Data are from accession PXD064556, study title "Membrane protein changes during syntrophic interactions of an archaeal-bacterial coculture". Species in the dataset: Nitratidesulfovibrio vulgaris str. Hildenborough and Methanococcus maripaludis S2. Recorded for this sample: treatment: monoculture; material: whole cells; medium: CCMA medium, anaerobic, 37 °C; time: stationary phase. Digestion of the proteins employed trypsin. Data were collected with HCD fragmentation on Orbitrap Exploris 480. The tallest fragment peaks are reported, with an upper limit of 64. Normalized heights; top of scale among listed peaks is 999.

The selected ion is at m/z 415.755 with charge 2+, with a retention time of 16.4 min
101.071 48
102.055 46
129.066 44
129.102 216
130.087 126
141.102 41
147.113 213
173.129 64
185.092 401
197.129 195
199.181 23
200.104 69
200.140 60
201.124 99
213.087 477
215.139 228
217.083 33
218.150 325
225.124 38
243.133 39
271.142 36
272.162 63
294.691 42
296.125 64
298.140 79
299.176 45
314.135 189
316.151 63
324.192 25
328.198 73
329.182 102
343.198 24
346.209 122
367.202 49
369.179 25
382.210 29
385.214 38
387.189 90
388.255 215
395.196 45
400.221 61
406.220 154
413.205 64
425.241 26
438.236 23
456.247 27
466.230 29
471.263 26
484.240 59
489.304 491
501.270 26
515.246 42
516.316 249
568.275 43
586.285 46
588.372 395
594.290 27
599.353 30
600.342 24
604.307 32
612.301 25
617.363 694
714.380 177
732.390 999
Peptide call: EIVTGLAK, almost certain, 99%
Formula: C37H67N9O12 | Cleavages seen: 5 of 7 | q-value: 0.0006 | Protein: Tungsten containing formylmethanofuran dehydrogenase, subunit A (fwdA, Q6LXU8) | Protein's organism: Methanococcus maripaludis | Order not fixed by the main ion series: E1-I2, G5-L6
Fragment ions: 102.055 [a1]; 129.102 [y1-H2O]; 130.087 [y1-NH3]; 147.113 [y1]; 200.140 [y2-H2O]; 201.124 [y2-NH3]; 215.139 [a2]; 218.150 [y2]; 225.124 [b2-H2O]; 243.133 [b2]; 272.162 [int TGL]; 294.691 [y6 2+]; 324.192 [b3-H2O]; 343.198 [int TGLA]; 388.255 [y4]; 425.241 [b4-H2O]; 489.304 [y5]; 588.372 [y6]